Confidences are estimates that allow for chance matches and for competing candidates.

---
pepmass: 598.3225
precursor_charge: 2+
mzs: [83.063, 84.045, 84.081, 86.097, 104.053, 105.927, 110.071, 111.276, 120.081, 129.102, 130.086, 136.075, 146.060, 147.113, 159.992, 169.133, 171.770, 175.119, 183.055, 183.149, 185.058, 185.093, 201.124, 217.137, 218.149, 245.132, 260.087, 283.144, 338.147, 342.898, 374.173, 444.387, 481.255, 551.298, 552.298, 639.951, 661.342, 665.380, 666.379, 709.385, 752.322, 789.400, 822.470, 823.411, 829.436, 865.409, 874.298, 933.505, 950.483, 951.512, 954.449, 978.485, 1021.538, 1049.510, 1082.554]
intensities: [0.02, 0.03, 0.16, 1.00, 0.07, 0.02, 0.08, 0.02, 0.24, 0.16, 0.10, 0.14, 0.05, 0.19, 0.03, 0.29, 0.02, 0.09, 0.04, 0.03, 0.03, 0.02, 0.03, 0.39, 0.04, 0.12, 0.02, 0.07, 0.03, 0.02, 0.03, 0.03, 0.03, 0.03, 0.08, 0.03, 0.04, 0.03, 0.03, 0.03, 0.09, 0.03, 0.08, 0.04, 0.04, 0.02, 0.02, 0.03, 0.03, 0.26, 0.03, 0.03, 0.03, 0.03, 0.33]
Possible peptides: {"IMELQDILAK, carrying a sodium ion in place of a proton (+21.982 Da) at an undetermined site": 0.90}
Observed mass: 1194.630 Da
Fragment assignments:
* 86.097 = immonium L/I
* 217.137 = a2
* 1082.554 = y9
* 951.512 = y8
* 147.113 = y1
* 84.081 = immonium K-NH3
* 129.102 = y1-H2O
* 245.132 = b2
* 130.086 = y1-NH3
* 752.322 = b6
* 822.470 = y7
* 104.053 = immonium M
* 218.149 = y2
* 978.485 = b8
* 933.505 = y8-H2O
* 201.124 = y2-NH3
* 709.385 = y6
* 84.045 = immonium E-H2O
* 374.173 = b3
* 865.409 = b7

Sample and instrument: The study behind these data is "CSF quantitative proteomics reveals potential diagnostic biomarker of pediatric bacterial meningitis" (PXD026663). Sample source (organism): Homo sapiens. Recorded for this sample: material: cerebrospinal fluid. Enzyme: trypsin. Recorded on Q Exactive. The peak lists were processed by MaxQuant, which moves fragments of known charge to their 1+ m/z.